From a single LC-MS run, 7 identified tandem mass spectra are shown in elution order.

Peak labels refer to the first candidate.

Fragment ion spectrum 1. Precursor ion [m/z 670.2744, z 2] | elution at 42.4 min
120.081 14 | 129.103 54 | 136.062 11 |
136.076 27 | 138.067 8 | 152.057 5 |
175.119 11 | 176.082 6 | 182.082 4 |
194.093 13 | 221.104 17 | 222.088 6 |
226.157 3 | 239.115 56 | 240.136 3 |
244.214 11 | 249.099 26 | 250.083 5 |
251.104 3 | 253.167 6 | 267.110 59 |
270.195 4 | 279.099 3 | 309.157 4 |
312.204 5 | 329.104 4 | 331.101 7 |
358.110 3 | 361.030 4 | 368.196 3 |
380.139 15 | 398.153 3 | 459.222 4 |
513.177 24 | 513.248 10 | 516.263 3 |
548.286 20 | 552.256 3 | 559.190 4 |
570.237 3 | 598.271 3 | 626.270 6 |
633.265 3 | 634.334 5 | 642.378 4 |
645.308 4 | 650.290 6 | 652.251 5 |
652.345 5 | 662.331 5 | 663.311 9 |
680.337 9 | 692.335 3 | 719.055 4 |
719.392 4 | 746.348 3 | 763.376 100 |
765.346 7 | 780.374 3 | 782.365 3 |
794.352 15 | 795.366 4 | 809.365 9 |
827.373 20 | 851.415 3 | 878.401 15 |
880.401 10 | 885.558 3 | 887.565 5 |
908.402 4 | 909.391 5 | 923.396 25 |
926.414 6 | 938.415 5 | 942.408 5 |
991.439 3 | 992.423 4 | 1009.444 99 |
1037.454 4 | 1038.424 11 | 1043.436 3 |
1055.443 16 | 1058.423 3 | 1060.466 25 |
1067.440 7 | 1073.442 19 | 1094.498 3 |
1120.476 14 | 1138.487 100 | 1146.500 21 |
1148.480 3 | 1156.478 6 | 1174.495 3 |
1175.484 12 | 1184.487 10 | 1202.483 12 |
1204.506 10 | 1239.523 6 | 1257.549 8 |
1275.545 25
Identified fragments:
136.076,Y immonium
239.115,a(2)
249.099,b(2)-H2O
267.110,b(2)
380.139,b(3)-H2O
398.153,b(3)
513.177,b(4)
516.263,MDIR internal
548.286,DIRY internal
598.271,a(5)
626.270,b(5)
650.290,y(5)-CH4SO
763.376,y(6)-CH4SO
765.346,b(6)-NH3
782.365,b(6)
809.365,y(6)-H2O
827.373,y(6)
878.401,y(7)-CH4SO
942.408,y(7)
1009.444,y(8)-CH4SO
1043.436,b(8)-NH3
1055.443,y(8)-H2O
1060.466,b(8)
1073.442,y(8)
1138.487,y(9)-CH4SO
1146.500,a(9)
1156.478,b(9)-H2O
1174.495,b(9)
1184.487,y(9)-H2O
1202.483,y(9)
Possible sequences:
1) HEMDIRYDNM[+15.9949] (confidence 99%)
Molecular formula: C54H82N16O20S2 | Error: +0.7 ppm | Explained intensity: 59% | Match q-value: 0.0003 | Protein: Filamin-A (FLNA, P21333)

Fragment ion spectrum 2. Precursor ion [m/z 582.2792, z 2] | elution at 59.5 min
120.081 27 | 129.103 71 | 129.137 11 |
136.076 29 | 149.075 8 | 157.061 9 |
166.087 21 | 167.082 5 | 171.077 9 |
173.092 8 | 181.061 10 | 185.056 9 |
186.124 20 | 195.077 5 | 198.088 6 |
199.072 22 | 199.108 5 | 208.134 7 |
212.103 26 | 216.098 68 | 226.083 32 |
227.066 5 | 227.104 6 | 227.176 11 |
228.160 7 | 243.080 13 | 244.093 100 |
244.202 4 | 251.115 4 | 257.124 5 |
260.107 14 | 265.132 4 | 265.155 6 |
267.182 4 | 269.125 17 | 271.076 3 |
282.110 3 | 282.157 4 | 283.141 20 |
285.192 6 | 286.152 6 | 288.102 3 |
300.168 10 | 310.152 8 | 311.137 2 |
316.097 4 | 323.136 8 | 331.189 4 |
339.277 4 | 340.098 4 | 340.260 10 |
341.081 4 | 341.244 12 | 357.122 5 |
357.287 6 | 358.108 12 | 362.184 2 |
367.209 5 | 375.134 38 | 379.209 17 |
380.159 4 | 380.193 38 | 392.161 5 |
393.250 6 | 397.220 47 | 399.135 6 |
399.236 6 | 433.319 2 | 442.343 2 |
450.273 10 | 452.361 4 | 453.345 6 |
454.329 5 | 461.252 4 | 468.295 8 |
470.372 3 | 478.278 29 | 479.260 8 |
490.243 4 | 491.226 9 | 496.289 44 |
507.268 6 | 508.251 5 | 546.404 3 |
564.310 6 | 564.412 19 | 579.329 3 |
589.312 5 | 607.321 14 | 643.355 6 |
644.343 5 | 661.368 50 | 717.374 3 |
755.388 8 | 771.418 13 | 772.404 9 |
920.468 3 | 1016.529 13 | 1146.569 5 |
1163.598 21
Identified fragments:
120.081,F immonium
166.087,y(1)
216.098,a(2)
226.083,b(2)-H2O
227.066,b(2)-NH3
244.093,b(2)
265.155,y(2)
269.125,PNG internal
285.192,GKV internal
300.168,NGK internal
331.189,y(6)++
357.122,b(3)-H2O
358.108,b(3)-NH3
375.134,b(3)
393.250,y(3)
397.220,PNGK internal
399.236,NGKV internal
450.273,y(4)
491.226,b(9)-NH3++
496.289,PNGKV internal
564.310,y(5)
644.343,y(6)-NH3
661.368,y(6)
772.404,y(7)-NH3
920.468,y(8)
Possible sequences:
1) NEMQPNGKVF (confidence 99%)
Molecular formula: C50H78N14O16S | Error: -0.2 ppm | Explained intensity: 44% | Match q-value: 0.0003 | Protein: Long-chain-fatty-acid--CoA ligase 4 (ACSL4, O60488)

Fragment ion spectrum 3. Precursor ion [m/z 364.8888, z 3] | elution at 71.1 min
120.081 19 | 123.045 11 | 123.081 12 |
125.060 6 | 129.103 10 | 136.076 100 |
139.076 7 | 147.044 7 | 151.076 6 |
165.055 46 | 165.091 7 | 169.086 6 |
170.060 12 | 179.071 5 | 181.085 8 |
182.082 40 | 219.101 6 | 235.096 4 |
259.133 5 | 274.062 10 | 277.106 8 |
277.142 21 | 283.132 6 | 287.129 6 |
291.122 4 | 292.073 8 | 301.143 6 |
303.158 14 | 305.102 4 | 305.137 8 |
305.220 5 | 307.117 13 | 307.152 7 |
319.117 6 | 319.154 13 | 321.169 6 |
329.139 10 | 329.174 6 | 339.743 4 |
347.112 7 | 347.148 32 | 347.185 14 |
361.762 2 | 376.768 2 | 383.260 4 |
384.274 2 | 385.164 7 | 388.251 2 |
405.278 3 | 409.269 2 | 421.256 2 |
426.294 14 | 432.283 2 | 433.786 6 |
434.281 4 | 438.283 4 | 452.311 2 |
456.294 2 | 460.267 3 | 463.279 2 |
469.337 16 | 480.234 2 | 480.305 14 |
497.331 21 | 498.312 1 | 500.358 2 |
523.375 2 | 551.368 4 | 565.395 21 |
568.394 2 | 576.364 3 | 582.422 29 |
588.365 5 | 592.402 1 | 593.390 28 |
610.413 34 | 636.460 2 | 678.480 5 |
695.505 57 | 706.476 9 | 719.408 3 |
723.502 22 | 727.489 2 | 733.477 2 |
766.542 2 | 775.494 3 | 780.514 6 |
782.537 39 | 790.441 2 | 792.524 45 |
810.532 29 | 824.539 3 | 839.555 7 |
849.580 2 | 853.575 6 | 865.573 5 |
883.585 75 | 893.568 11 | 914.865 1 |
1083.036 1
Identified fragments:
136.076,Y immonium
182.082,y(1)
283.132,y(2)
409.269,b(3)-NH3
426.294,b(3)
456.294,b(8)++
460.267,y(8)-NH3++
469.337,a(4)
480.305,b(4)-NH3
497.331,b(4)
582.422,a(5)
592.402,b(5)-H2O
593.390,b(5)-NH3
610.413,b(5)
695.505,a(6)
706.476,b(6)-NH3
723.502,b(6)
782.537,a(7)
792.524,b(7)-H2O
810.532,b(7)
893.568,b(8)-H2O
Possible sequences:
1) RIRAILSTY (confidence 99%)
Molecular formula: C49H85N15O13 | Error: -0.5 ppm | Explained intensity: 46% | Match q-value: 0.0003 | Protein: Lysyl oxidase homolog 2 (LOXL2, Q9Y4K0)

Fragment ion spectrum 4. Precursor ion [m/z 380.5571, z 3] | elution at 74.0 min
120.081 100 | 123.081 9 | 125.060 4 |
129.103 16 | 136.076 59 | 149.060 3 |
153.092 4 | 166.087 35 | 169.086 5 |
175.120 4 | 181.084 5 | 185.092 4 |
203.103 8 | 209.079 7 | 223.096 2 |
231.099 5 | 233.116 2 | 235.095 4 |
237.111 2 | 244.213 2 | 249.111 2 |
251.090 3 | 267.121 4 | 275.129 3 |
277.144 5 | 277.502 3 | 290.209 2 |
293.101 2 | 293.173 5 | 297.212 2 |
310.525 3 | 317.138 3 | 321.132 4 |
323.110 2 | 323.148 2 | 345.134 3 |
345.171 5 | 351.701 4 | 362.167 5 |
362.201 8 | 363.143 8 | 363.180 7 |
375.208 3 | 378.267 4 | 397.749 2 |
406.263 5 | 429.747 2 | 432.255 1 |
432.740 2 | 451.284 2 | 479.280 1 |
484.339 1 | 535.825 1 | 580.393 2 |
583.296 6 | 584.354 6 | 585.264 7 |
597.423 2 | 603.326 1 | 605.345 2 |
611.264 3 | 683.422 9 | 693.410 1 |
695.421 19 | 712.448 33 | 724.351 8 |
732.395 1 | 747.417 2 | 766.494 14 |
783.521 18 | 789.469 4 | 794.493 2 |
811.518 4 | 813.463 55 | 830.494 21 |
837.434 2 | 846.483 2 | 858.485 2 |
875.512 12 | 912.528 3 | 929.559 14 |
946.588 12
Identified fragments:
120.081,F immonium
136.076,Y immonium
166.087,y(1)
290.209,b(5)-H2O++
397.749,b(7)-NH3++
406.263,b(7)++
479.280,b(8)-NH3++
484.339,b(4)
580.393,b(5)-NH3
597.423,b(5)
695.421,b(6)-NH3
712.448,b(6)
783.521,a(7)
794.493,b(7)-NH3
811.518,b(7)
Possible sequences:
1) KARKLDVYF (confidence 99%)
Molecular formula: C54H86N14O13 | Error: -0.4 ppm | Explained intensity: 43% | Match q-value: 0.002 | Protein: Sec1 family domain-containing protein 1 (SCFD1, Q8WVM8)

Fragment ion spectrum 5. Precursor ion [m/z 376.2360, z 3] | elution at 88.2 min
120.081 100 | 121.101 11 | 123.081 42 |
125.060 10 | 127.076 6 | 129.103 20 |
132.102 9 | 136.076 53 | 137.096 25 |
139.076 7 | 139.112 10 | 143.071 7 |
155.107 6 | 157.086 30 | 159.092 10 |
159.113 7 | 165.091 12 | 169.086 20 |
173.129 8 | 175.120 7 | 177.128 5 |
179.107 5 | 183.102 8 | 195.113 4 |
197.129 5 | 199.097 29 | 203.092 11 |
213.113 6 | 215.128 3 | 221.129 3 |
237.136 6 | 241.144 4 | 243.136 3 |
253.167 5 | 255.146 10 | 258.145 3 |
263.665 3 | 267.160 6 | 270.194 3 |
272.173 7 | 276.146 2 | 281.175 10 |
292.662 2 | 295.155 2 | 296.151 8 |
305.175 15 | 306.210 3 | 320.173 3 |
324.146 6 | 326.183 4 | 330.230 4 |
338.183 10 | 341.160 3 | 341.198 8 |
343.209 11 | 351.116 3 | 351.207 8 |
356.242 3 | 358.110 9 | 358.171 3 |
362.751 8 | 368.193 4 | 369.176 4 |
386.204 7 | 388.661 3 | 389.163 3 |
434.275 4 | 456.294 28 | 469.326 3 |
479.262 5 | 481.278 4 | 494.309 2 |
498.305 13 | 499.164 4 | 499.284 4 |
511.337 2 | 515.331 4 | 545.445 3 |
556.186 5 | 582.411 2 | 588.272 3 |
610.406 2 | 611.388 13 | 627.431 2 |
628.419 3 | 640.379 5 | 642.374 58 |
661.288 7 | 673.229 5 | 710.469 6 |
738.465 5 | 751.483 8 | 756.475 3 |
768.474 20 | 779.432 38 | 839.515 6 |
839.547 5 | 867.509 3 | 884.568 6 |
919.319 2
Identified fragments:
132.102,y(1)
241.144,b(4)-H2O++
243.136,y(2)-NH3
258.145,b(2)
368.193,b(3)-H2O
369.176,b(3)-NH3
386.204,b(3)
434.275,b(7)++
481.278,b(4)-H2O
498.305,b(8)++
499.284,b(4)
515.331,y(4)
611.388,y(5)-NH3
628.419,y(5)
768.474,b(6)
Possible sequences:
1) KEQLLRVQL (confidence 90%)
Molecular formula: C50H91N15O14 | Error: -0.7 ppm | Explained intensity: 10% | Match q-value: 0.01 | Protein: General vesicular transport factor p115 (USO1, O60763)

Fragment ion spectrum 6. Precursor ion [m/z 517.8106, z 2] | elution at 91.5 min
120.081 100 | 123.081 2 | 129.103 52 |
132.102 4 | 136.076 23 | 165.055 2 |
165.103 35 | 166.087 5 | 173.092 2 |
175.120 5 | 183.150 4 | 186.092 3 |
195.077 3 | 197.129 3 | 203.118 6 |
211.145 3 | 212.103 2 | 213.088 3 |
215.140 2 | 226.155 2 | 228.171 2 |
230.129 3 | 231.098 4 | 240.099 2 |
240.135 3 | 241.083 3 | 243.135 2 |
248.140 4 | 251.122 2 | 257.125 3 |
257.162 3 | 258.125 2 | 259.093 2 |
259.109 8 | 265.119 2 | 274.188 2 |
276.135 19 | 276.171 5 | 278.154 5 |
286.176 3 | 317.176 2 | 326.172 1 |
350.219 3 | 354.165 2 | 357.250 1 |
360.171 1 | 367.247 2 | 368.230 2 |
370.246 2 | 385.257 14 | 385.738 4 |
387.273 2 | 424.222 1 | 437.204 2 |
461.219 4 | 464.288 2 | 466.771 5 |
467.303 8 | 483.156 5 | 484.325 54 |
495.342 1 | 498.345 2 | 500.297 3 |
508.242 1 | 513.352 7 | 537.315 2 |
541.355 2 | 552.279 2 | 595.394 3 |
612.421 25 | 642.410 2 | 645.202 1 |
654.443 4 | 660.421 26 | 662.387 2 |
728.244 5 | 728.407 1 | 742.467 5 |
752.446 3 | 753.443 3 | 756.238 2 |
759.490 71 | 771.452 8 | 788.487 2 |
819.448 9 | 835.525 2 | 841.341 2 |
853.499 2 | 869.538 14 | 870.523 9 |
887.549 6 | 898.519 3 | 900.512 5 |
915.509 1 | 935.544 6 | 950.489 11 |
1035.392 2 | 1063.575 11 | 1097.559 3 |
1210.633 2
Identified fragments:
120.081,F immonium
183.150,PI-CO internal
211.145,PI internal
226.155,KP internal
248.140,a(2)
257.162,y(2)-NH3
258.125,b(2)-H2O
259.109,b(2)-NH3
274.188,y(2)
276.135,b(2)
276.171,FK internal
367.247,PIR internal
370.246,y(3)-NH3
387.273,y(3)
467.303,y(4)-NH3
484.325,y(4)
495.342,KPIR internal
595.394,y(5)-NH3
612.421,y(5)
742.467,y(6)-NH3
759.490,y(6)
870.523,y(7)-NH3
887.549,y(7)
900.512,b(7)-NH3
Possible sequences:
1) FQFKPIRV (confidence 99%)
Molecular formula: C51H79N13O10 | Error: -0.6 ppm | Explained intensity: 48% | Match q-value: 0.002 | Protein: RNA demethylase ALKBH5 (ALKBH5, Q6P6C2)

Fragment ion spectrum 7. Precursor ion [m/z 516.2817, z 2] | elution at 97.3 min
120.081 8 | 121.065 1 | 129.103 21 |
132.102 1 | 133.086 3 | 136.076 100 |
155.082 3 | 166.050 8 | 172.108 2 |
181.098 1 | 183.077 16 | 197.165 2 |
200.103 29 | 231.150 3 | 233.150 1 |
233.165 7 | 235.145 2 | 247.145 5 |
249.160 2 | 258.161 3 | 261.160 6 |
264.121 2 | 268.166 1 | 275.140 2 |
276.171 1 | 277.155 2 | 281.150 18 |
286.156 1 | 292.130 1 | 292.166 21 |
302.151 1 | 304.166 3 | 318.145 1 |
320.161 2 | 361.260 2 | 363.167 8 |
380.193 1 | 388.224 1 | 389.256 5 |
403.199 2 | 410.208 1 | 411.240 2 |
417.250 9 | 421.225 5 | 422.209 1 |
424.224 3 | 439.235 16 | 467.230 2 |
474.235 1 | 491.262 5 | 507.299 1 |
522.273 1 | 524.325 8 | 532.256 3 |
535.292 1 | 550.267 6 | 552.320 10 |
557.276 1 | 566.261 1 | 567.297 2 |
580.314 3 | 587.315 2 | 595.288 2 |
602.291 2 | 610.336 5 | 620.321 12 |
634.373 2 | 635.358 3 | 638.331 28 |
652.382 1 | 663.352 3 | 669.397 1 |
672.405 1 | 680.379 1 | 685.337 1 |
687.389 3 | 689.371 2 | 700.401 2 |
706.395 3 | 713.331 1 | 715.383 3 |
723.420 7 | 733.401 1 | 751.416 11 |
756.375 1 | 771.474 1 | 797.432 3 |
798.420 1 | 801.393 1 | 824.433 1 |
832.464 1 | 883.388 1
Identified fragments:
120.081,F immonium
136.076,Y immonium
172.108,a(2)
183.077,b(2)-NH3
200.103,b(2)
233.165,FI-CO internal
249.160,IY-CO internal
261.160,FI internal
276.171,KF internal
277.155,IY internal
281.150,y(2)
292.130,QY internal
292.166,YK internal
363.167,b(3)
389.256,KFI internal
424.224,FIY internal
439.235,YKF internal
474.235,b(4)-NH3
491.262,b(4)
552.320,YKFI internal
567.297,QYKF internal
610.336,a(5)
620.321,b(5)-H2O
638.331,b(5)
669.397,y(5)
723.420,a(6)
733.401,b(6)-H2O
751.416,b(6)
832.464,y(6)
Possible sequences:
1) AQYKFIYV (confidence 99%)
Molecular formula: C52H74N10O12 | Error: +0.1 ppm | Explained intensity: 67% | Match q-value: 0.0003 | Protein: Tyrosine-protein phosphatase non-receptor type 6 (PTPN6, P29350)

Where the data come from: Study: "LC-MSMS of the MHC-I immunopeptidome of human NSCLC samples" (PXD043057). The sample was prepared from Homo sapiens. Conditions of this sample: material: lung tumor tissue; clinical group: non-small cell lung carcinoma; extract: MHC class I immunoprecipitation (W6/32), eluted peptides. Keep in mind that nobody digested this sample with a protease before measuring it. Instrument of acquisition: orbitrap.